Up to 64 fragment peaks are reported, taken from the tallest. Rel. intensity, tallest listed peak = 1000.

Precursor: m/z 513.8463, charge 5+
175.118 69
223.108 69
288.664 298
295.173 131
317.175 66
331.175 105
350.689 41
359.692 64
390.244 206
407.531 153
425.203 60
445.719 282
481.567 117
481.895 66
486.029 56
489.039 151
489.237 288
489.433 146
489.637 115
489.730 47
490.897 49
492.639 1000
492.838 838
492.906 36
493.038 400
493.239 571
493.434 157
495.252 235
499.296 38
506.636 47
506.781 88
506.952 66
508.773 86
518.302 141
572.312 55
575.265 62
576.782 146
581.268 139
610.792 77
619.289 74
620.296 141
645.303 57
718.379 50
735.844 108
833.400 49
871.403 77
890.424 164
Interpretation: [Acetyl]-HQGVM[Oxidation]VGMGQKDSYVGDEAQSKR
Match confidence: 45%
Other possibilities: [Acetyl]-HQGVMVGM[Oxidation]GQKDSYVGDEAQSKR, probability 40%
Observed mass: 2564.195 Da
Fragment ions (first sequence): 175.118 is y1; 390.244 is y3; 518.302 is y4; 295.173 is y5++; 718.379 is y6; 359.692 is y6++; 833.400 is y7; 890.424 is y8; 445.719 is y8++; 495.252 is y9++; 576.782 is y10++; 620.296 is y11++; 619.289 is y17+++; 572.312 is y5-NH3; 350.689 is y6-H2O++

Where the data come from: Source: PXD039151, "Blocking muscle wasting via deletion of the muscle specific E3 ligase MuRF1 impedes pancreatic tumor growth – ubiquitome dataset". Derived from Mus musculus. Experimental condition: material: tibialis anterior muscle (pooled); extract: diGly (K-ε-GG) ubiquitin remnant peptide enrichment. Enzyme used for proteolysis: trypsin. The mass spectrometer used was Orbitrap Fusion Lumos, with HCD as the fragmentation method.